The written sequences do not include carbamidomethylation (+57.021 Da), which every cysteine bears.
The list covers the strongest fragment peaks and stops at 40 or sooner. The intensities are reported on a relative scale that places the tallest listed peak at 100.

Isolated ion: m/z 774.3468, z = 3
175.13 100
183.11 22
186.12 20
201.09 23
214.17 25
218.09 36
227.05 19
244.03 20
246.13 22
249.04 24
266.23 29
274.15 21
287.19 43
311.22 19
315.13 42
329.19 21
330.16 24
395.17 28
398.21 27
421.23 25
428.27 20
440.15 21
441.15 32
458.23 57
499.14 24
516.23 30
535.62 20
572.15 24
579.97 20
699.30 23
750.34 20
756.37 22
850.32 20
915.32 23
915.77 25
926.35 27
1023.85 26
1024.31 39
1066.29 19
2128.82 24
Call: LPGCSM[Oxidation]CLAMNNDRLNPGER
Chance of being right: 80%
Close rivals: LPGCSMCLAM[Oxidation]NNDRLNPGER (confidence 5%)
The doubt is over which residue is modified.
From protein: 3-isopropylmalate dehydratase large subunit (leuC, Q8XA00); Position in protein: 404-423; Measured neutral mass: 2320.019 Da
Annotated peaks, assuming the first: y1+ 175.13; y4+ 458.23; y5+ 572.15; y7++ 421.23; y13++ 750.34; b4+ 428.27; y4-H2O+ 440.15; y4-NH3+ 441.15; b19-H2O+ 2128.82; a2+ 183.11

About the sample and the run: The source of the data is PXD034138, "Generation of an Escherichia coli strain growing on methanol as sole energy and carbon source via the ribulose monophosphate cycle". Source species: Escherichia coli. The study compares the proteome of an ancestral methanol-dependent Escherichia coli strain (BW25113 ΔfrmA ΔtpiA expressing mdh, hps and phi) grown on methanol plus pyruvate with that of an evolved synthetic methylotroph grown on methanol alone. Five biological replicate cultures per strain were harvested at mid-exponential phase and analysed by label-free proteomics. The digesting enzyme was trypsin. MS used: Orbitrap Fusion Lumos. Fragment m/z values are accurate only to about 0.5.